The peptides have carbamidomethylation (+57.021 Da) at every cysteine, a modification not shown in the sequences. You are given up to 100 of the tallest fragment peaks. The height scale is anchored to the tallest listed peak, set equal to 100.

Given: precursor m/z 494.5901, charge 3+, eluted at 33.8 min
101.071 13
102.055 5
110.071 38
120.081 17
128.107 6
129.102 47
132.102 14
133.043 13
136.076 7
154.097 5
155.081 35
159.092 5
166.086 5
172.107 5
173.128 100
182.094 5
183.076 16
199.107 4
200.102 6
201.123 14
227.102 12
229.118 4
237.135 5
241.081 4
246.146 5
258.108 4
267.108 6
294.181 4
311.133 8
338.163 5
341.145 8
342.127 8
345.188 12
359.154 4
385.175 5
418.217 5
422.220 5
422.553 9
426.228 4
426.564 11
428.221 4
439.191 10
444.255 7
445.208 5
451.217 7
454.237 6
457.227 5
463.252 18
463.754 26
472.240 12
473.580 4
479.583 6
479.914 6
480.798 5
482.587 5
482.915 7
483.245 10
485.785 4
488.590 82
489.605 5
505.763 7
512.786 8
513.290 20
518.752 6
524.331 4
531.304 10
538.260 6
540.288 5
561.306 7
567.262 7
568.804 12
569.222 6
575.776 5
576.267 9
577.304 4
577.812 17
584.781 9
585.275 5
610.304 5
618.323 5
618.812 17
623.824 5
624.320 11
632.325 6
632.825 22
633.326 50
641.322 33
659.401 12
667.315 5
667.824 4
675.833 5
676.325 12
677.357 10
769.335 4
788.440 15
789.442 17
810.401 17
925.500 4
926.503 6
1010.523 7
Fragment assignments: y1 +L (132.102) | y2 +N (246.146) | y4 +PE (472.240) | y9^2 (561.306) | y10^2 +C (641.322) | b2 +SI (201.123) | b6 (769.335) | b6^2 (385.175) | b8 +LK (1010.523) | b8^2 (505.763) | b10^2 +PE (618.812) | b11^2 +N (675.833) | y2-NH3 (229.118) | b10-NH3^2 (610.304) | b11-NH3^2 (667.315) | a2 (173.128) | prec-H2O^3 (488.590) | internal PEN (341.145) | internal CHRD (569.222) | E immonium (102.055) | H immonium (110.071) | C(cam) immonium (133.043)
ID: SICHRDLKPENL
Match confidence: 99%
Backbone bonds with an ion: 6 of 11; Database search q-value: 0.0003; Measured neutral mass: 1480.748 Da

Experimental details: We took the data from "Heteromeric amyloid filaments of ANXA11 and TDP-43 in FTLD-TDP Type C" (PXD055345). Species of origin: Homo sapiens. Conditions of this sample: material: prefrontal cortex, sarkosyl-insoluble filament extract; clinical group: FTLD-TDP type C; extract: sarkosyl-insoluble, chymotrypsin digest; fraction: 3. Protease for the digest: chymotrypsin. The instrument in this experiment was Q Exactive Plus; ions were fragmented by HCD.